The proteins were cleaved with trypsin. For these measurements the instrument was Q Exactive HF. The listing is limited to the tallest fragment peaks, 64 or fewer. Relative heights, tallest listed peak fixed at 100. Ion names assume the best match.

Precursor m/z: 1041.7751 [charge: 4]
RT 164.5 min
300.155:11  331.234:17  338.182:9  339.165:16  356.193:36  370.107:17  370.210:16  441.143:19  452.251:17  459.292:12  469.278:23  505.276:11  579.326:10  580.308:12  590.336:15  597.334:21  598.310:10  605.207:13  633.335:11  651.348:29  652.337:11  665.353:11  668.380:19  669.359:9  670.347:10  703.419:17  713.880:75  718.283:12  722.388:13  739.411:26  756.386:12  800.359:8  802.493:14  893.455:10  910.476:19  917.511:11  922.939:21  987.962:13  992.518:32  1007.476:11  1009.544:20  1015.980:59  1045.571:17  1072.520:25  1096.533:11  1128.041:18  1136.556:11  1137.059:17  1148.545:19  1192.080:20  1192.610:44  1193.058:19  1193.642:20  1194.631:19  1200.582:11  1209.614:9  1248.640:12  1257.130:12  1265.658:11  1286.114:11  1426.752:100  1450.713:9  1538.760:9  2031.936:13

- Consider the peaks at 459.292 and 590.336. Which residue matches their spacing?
  Observed 131.044, residue mass 131.040, matched to methionine (M).

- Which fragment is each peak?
  331.234 = y3+ +LAK | 459.292 = y4+ +Q | 590.336 = y5+ +M | 703.419 = y6+ +L | 802.493 = y7+ +V | 917.511 = y8+ +D | 1045.571 = y9+ +Q | 665.353 = y11++ +HF | 1426.752 = y12+ +P | 713.880 = y12++ | 922.939 = y16++ | 1015.980 = y18++ +GE | 1072.520 = y19++ +I | 1136.556 = y20++ +Q | 1200.582 = y21++ +Q | 1257.130 = y22++ +L | 356.193 = b3+ +QNL | 469.278 = b4+ +L | 597.334 = b5+ +Q | 668.380 = b6+ +A | 739.411 = b7+ +A | 910.476 = b9+ +GN | 1009.544 = b10+ +V | 1194.631 = b12+ +GQ | 1265.658 = b13+ +A | 1538.760 = b16+ +SGE | 1007.476 = y18-NH3++ | 1128.041 = y20-NH3++ | 338.182 = b3-H2O+ | 339.165 = b3-NH3+ | 452.251 = b4-NH3+ | 579.326 = b5-H2O+ | 580.308 = b5-NH3+ | 651.348 = b6-NH3+ | 722.388 = b7-NH3+ | 893.455 = b9-NH3+ | 992.518 = b10-NH3+ | 1248.640 = b13-NH3+ | 300.155 = int GEL | 370.210 = int LQQ | 1137.059 = y20++ M+1

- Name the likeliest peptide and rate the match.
  QNLLQAAGNVGQASGELLQQIGESDTDPHFQDVLMQLAK (almost certain)

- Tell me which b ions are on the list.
  b3, b4, b5, b6, b7, b9, b10, b12, b13 and b16.

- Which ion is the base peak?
  m/z 1426.752 is y12+: the last 12 residues (PHFQDVLMQLAK), charge 1+.

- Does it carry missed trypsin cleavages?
  No, none.